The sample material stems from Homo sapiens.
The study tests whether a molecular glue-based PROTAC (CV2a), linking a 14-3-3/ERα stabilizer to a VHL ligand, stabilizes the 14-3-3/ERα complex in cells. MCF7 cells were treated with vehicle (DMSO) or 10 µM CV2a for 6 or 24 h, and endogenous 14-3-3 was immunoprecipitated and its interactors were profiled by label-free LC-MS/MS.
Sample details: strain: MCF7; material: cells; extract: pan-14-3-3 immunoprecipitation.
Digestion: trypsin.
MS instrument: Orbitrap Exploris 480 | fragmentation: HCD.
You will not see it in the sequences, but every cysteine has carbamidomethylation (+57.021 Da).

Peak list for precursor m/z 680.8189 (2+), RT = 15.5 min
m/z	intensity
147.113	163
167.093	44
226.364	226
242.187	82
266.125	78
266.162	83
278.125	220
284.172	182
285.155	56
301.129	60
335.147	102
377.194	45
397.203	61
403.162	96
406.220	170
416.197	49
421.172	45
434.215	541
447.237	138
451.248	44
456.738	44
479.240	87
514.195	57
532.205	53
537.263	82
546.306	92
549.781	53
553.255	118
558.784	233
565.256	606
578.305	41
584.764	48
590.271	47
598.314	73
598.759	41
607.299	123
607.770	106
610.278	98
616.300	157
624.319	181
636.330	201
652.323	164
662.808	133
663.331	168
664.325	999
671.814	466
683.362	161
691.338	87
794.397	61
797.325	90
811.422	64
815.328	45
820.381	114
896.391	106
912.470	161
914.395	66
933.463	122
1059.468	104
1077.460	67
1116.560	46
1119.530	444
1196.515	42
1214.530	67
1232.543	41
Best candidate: EN(deam)GFTQHVYHK
Certainty: 99%
Modified residues: deamidation on N2; Molecular formula: C61H85N17O19; Mass error: +1.8 ppm; Backbone bonds with an ion: 9 of 10; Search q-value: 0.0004; Protein: La-related protein 1 (LARP1, Q6PKG0); Residues: 882-892; Taxon: Homo sapiens; Neutral mass: 1359.623 Da
Peak assignments: {"147.113": "y1", "266.162": "y2-H2O", "284.172": "y2", "406.220": "y6++", "421.172": "internal N(deam)GFT", "447.237": "y3", "456.738": "y7++", "532.205": "b5-H2O", "546.306": "y4", "549.781": "y9-H2O++", "558.784": "y9++", "598.759": "b10-H2O++", "607.299": "y10-H2O++", "607.770": "b10++", "616.300": "y10++", "671.814": "precursor-H2O++", "683.362": "y5", "794.397": "y6-NH3", "797.325": "b7-H2O", "811.422": "y6", "815.328": "b7", "896.391": "b8-H2O", "912.470": "y7", "914.395": "b8", "1059.468": "b9-H2O", "1077.460": "b9", "1116.560": "y9", "1196.515": "b10-H2O", "1214.530": "b10"}